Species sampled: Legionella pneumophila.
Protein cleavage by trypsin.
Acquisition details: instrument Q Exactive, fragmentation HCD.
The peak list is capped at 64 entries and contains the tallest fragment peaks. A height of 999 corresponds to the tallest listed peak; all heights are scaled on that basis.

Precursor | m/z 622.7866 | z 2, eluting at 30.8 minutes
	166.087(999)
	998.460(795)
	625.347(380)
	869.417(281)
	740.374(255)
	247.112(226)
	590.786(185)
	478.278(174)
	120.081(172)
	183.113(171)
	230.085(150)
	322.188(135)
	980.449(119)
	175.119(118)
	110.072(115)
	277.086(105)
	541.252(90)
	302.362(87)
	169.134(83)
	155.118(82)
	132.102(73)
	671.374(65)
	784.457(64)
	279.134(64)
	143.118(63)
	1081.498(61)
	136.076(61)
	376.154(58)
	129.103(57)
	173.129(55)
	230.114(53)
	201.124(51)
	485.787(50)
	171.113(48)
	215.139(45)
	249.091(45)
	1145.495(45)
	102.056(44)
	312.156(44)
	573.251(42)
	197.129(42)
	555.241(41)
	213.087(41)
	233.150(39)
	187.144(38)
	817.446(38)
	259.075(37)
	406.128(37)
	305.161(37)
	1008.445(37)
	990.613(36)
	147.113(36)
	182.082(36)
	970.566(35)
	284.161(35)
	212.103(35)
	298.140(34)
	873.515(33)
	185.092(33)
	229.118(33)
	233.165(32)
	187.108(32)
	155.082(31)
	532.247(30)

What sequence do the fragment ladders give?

The neutral mass calculated from the precursor m/z 622.7866 and charge 2+ is 1243.559 Da.

y ladder, starting at 19.018 for water plus a proton, read from the C-terminus:
y1 175.119: +156.101 = R
y2 322.188: +147.069 = F
y(n) 478.278: +156.090 = maybe R, or G + V; order not shown
y(n) 625.347: +147.069 = F
y(n) 740.374: +115.027 = D
y(n) 869.417: +129.043 = E
y(n) 998.460: +129.043 = maybe E
y(n) 1145.495: +147.035 = M(+15.99)
Last y -> MH+ (whole peptide): 99.07 = V

The b ladder begins at 1.007 (a proton) and is read from the N-terminus:
b2 247.112: +246.105 = maybe M(+15.99) + V; order not shown
b3 376.154: +129.042 = maybe E

Result: VM[Oxidation](129.042 Da)EDF(156.090 Da)FR, incomplete where a mass is shown.

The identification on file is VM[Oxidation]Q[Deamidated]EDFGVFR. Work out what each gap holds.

129.042 Da is Q[Deamidated], whose residues add up to 129.043.
156.090 Da is GV, whose residues add up to 156.090.
The whole peptide comes to 1243.554 Da, against 1243.559 measured.

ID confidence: near certain
Annotation: y1+ (175.119) | y2+ (322.188) | y4+ (478.278) | y5+ (625.347) | y6+ (740.374) | y7+ (869.417) | y8+ (998.460) | y9+ (1145.495) | y9++ (573.251) | b2+ (247.112) | b3+ (376.154) | y2-NH3+ (305.161) | y8-H2O+ (980.449) | y9-CH4SO+ (1081.498) | y9-CH4SO++ (541.252) | b2-CH4SO+ (183.113) | b3-CH4SO+ (312.156) | prec-CH4SO++ (590.786) | int M[Oxidation]Q[Deamidated]-CO (249.091) | int M[Oxidation]Q[Deamidated] (277.086) | int M[Oxidation]Q[Deamidated]E (406.128) | Imm-E (102.056) | Imm-F (120.081)